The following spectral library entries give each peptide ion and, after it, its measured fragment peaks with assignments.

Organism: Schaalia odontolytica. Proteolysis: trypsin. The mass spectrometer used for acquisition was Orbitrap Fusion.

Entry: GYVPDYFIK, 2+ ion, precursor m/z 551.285
<pre>
782.407,"100" [y6]
193.097,"24" [a2]
221.092,"21" [b2]
523.218,"18" [internal PDYF]
881.475,"12" [y7]
570.328,"12" [y4]
376.150,"10" [internal PDY]
495.223,"10"
685.355,"8" [y5]
636.302,"8" [internal PDYFI]
608.307,"6"
136.075,"4" [immonium Y]
407.264,"4" [y3]
213.087,"3" [internal PD]
260.196,"2" [y2]
275.139,"2"
764.397,"2" [y6-18]
320.160,"2" [b3]
147.113,"2" [y1]
311.138,"2" [internal YF]
426.166,"1" [internal DYF]
622.285,"1"
</pre>
Conf.: high, 99%

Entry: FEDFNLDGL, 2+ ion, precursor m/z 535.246
<pre>
768.388,"100"
867.455,"56"
132.102,"43" [y1]
392.144,"41" [b3]
189.123,"40" [y2]
120.081,"37" [immonium F]
143.118,"27"
541.310,"24"
653.256,"23" [b5]
670.354,"23"
803.398,"21"
938.503,"20"
240.134,"19"
721.320,"19"
277.118,"19" [b2]
249.123,"18" [a2]
203.139,"17"
1417.635,"16"
511.217,"15" [a4]
839.455,"15"
129.102,"14"
766.338,"14" [b6]
401.711,"13"
898.415,"12"
636.230,"12" [b5-17]
377.146,"12" [internal DFN]
498.218,"11"
166.086,"10"
286.139,"10" [y3-18]
697.353,"10"
626.318,"10"
157.133,"9"
539.212,"9" [b4]
654.250,"9"
506.184,"8" [internal EDFN]
262.119,"8"
608.228,"8"
263.102,"8"
235.108,"8"
228.134,"7"
171.113,"7" [y2-18]
233.096,"7"
353.217,"7"
619.274,"7"
490.230,"7" [internal DFNL]
840.440,"7"
1030.458,"6"
399.152,"6"
304.149,"6" [y3]
374.132,"5" [b3-18]
185.128,"5"
653.358,"5"
261.090,"5"
200.139,"5"
201.123,"5"
635.244,"5" [b5-18]
489.168,"4"
173.055,"4"
229.118,"4"
601.264,"4"
569.255,"4"
758.371,"4"
447.254,"4"
329.112,"4"
183.113,"4"
871.465,"4"
739.371,"4"
450.229,"4"
449.712,"4"
245.076,"4"
268.129,"4"
712.329,"4"
256.165,"4"
761.299,"4"
493.207,"4"
217.097,"3"
375.203,"3" [internal FNL]
136.076,"3"
942.493,"3"
549.185,"3"
597.299,"3"
560.339,"3"
825.421,"3"
330.182,"3"
661.389,"3"
749.323,"3"
343.158,"3" [internal NLD]
590.223,"3"
616.285,"3"
175.119,"3"
791.312,"3"
715.415,"3"
473.207,"3"
564.252,"3"
477.247,"3"
484.220,"3"
738.344,"3" [a6]
822.422,"3"
355.206,"3"
147.112,"3"
</pre>
Conf.: high, 99%

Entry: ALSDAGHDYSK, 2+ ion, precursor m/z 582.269
<pre>
979.411,"100" [y9]
157.133,"24" [a2]
777.350,"17" [y7]
706.315,"16" [y6]
892.379,"14" [y8]
1092.491,"9" [y10]
185.128,"8" [b2]
960.464,"8"
120.081,"8"
1145.515,"7"
746.273,"7"
961.419,"7"
649.292,"6" [y5]
833.308,"5"
397.206,"5" [y3]
684.322,"4"
166.086,"4"
512.235,"4" [y4]
889.424,"3"
539.291,"3"
234.143,"3" [y2]
934.434,"3"
217.080,"3"
129.101,"3" [y1-18]
173.558,"3"
201.122,"3" [internal LS]
821.436,"3"
950.478,"3"
520.251,"3"
481.202,"3" [y9-18^2]
389.177,"3" [y7^2]
306.159,"3"
683.322,"2"
136.075,"2" [immonium Y]
815.292,"2"
831.389,"2"
446.694,"2" [y8^2]
468.182,"2"
330.163,"2"
819.399,"2"
147.112,"2" [y1]
767.337,"2" [b8]
229.116,"2"
611.313,"2"
824.836,"2"
175.118,"2"
203.138,"2"
445.216,"1"
449.219,"1"
369.173,"1" [b4-18]
768.320,"1"
259.163,"1"
454.234,"1"
189.086,"1"
318.147,"1"
630.303,"1"
157.120,"1"
483.215,"1"
341.184,"1"
381.151,"1" [internal DAGH]
433.173,"1"
316.166,"1"
428.180,"1"
159.076,"1"
185.164,"1"
203.065,"1" [internal SD]
199.068,"1"
219.113,"1"
279.567,"1"
</pre>
Conf.: high, 99%

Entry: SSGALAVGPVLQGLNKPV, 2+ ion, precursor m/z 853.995
<pre>
1121.665,"100" [y11]
1041.592,"50"
1220.726,"46" [y12]
1064.641,"41" [y10]
1441.764,"40"
907.538,"26"
487.249,"20" [b6]
400.219,"19"
1292.775,"18" [y13 isotope]
469.237,"18" [b6-18]
1291.782,"16" [y13]
1123.660,"15"
303.129,"12" [b4]
1671.849,"11"
850.511,"11"
215.139,"11" [y2]
398.201,"10" [b5-18]
382.207,"9"
628.374,"8"
1006.592,"8"
129.102,"8"
266.080,"8"
627.382,"7" [y6]
416.210,"7" [b5]
755.436,"7" [y7]
586.316,"7" [b7]
868.522,"7" [y8]
285.120,"6" [b4-18]
1104.633,"6" [y11-17]
541.301,"6"
654.391,"5"
470.249,"5"
442.229,"5"
568.309,"5" [b7-18]
665.395,"5"
459.254,"5" [a6]
388.218,"5" [a5]
961.500,"5"
495.293,"5" [internal PVLQG]
485.279,"5"
374.165,"4"
738.414,"4" [y7-17]
558.318,"4"
1405.844,"4"
971.536,"4"
720.901,"4"
451.228,"4"
226.118,"4"
779.444,"4"
371.191,"4"
275.134,"4" [a4]
232.091,"4" [b3]
890.509,"4"
637.391,"3"
457.277,"3" [y4]
452.216,"3"
381.176,"3"
183.148,"3"
214.082,"3" [b3-18]
625.326,"3" [b8-18]
643.341,"3" [b8]
473.236,"3"
764.467,"3"
422.737,"3"
594.357,"3"
343.235,"3" [y3]
313.185,"3" [internal GALA]
744.412,"3"
723.429,"3"
949.509,"3"
1404.855,"3" [y14]
301.151,"3"
615.343,"3" [a8]
722.414,"3"
1047.627,"3" [y10-17]
283.139,"3"
1141.611,"3"
762.415,"3"
356.154,"3"
610.354,"3" [y6-17]
185.128,"2" [internal AL]
304.175,"2"
878.525,"2"
497.268,"2"
521.796,"2"
846.454,"2"
535.282,"2"
712.369,"2"
329.182,"2" [internal SGAL]
1078.638,"2"
835.489,"2"
285.151,"2"
380.192,"2"
311.171,"2"
543.314,"2"
843.474,"2"
357.173,"2"
485.224,"2"
581.395,"2"
422.238,"2"
</pre>
Conf.: high, 99%

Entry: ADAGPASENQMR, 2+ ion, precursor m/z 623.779
<pre>
932.423,"100" [y8]
764.334,"44" [y6]
989.446,"36" [y9]
835.371,"30" [y7]
605.330,"15"
677.302,"15" [y5]
548.260,"10" [y4]
136.076,"8"
214.155,"8"
242.150,"8"
187.071,"6" [b2]
559.284,"6"
914.412,"6"
219.134,"5"
1060.480,"5"
120.081,"5"
785.361,"4"
861.356,"4"
914.416,"4" [y8-18]
251.102,"4"
382.196,"4"
244.092,"3" [internal EN]
226.119,"3" [internal AGP]
1047.419,"3"
330.090,"3"
773.416,"3"
971.436,"3" [y9-18]
405.213,"3"
334.141,"2"
392.181,"2"
258.108,"2" [b3]
159.076,"2" [a2]
169.097,"2" [internal PA]
175.119,"2" [y1]
1060.486,"2" [y10]
228.134,"2"
143.117,"2"
277.154,"2"
155.081,"2" [internal GP]
277.118,"2"
313.222,"2"
1047.424,"2"
315.129,"2" [b4]
141.102,"2" [internal PA-28]
915.402,"2" [y8-17]
127.086,"2" [internal GP-28]
902.455,"2"
249.159,"2"
201.123,"2"
387.202,"2"
434.217,"2" [y3]
197.128,"2"
270.108,"2"
525.270,"2"
313.223,"2"
269.123,"2"
272.087,"2"
283.128,"2"
277.117,"1"
902.448,"1"
279.169,"1"
861.361,"1"
196.144,"1"
199.071,"1" [internal SE-18]
727.256,"1"
341.217,"1"
457.209,"1"
223.107,"1"
405.215,"1"
475.221,"1"
672.365,"1"
815.366,"1"
364.186,"1"
297.155,"1" [internal AGPA]
217.081,"1" [internal SE]
388.183,"1"
264.142,"1"
456.224,"1"
129.065,"1" [internal AG]
747.312,"1" [y6-17]
141.066,"1"
224.139,"1"
215.138,"1"
330.165,"1"
329.180,"1"
</pre>
Conf.: high, 99%